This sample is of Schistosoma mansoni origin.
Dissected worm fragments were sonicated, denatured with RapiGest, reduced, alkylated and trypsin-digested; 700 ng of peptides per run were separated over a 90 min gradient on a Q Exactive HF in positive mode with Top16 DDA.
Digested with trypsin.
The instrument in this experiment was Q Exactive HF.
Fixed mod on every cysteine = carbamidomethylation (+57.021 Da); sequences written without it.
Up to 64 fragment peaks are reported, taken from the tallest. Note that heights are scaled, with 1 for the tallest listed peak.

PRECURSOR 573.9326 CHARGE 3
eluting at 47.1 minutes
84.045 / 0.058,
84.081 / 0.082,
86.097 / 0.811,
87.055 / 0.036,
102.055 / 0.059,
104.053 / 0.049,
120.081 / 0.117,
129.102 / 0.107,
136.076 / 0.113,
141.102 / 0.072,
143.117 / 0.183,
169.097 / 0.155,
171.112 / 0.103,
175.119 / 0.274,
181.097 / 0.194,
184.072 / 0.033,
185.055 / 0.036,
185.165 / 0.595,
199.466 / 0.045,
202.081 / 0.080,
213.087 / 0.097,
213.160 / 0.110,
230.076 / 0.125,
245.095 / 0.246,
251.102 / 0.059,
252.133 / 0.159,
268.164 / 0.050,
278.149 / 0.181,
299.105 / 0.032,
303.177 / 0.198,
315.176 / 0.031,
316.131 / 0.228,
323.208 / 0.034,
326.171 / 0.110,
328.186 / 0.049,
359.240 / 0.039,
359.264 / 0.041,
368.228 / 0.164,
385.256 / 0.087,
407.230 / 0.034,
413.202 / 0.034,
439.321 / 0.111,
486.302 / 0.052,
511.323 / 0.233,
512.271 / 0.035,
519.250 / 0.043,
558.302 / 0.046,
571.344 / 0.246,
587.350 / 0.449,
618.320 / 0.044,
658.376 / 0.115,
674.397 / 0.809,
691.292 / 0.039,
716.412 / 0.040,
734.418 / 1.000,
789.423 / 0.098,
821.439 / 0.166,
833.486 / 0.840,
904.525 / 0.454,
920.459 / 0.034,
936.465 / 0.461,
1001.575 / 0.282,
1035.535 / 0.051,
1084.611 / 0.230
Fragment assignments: immonium L/I = 86.097, y1 = 175.119, y2 = 303.177, a2 = 143.117, b2 = 171.112, immonium E = 102.055, immonium E-H2O = 84.045, immonium M = 104.053, y5 = 618.320, y4 = 519.250, immonium N = 87.055
Proposed peptide: AVSPEELM[+15.9949]NDVTDQR, 0.90
Modifications: oxidation on M8
Molecular formula: C69H114N20O29S
Monoisotopic mass: 1718.7781 Da
Matched intensity: 17%
Bonds covered: 5 of 14
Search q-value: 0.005
Order taken from the database: A1-V2, S3-D10, T12-D13
Further peaks fit a co-eluting peptide: M[+15.9949]PAVFTTPLR (2+), giving b2 = 245.095, b3 = 316.131, y3 = 385.256, y4 = 486.302, y5 = 587.350, y6 = 734.418, y7 = 833.486, y8 = 904.525, y9 = 1001.575